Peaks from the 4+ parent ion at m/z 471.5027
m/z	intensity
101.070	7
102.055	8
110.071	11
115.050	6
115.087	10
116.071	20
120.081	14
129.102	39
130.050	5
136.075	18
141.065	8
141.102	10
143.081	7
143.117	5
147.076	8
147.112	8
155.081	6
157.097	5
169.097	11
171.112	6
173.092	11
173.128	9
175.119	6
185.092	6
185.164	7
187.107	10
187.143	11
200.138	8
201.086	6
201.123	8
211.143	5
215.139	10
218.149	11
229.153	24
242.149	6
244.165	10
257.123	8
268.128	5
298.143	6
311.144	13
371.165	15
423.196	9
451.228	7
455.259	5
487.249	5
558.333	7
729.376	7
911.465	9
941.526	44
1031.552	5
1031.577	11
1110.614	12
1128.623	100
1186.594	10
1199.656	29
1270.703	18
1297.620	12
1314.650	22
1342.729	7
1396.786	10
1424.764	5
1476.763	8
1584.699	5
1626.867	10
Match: GGAAPSTAAAPAEEKKVEAK (0.90)
Modified residues: none | Calculated monoisotopic mass: 1881.9796 Da | Precursor mass error: +1.1 ppm | Protein match: Large ribosomal subunit protein P1 (Rplp1, P47955) | Taxon: Mus musculus | Neutral mass: 1881.982 Da
Assignments:
* 102.06 = imm(E)
* 115.05 = b_2
* 129.10 = y_1-H2O
* 147.11 = y_1
* 200.14 = y_2-H2O
* 201.12 = y_2-NH3
* 218.15 = y_2
* 257.12 = b_4
* 423.20 = b_6-H2O
* 1031.58 = y_9
* 1110.61 = y_10-H2O
* 1128.62 = y_10
* 1199.66 = y_11
* 1270.70 = y_12
* 1424.76 = y_14-H2O
* 1626.87 = y_16

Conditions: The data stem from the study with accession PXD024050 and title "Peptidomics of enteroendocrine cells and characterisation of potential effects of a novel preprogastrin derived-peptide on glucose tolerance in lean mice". The biological source of the sample is Mus musculus. Sample preparation did not include digestion with a protease. For these measurements the instrument was Q Exactive.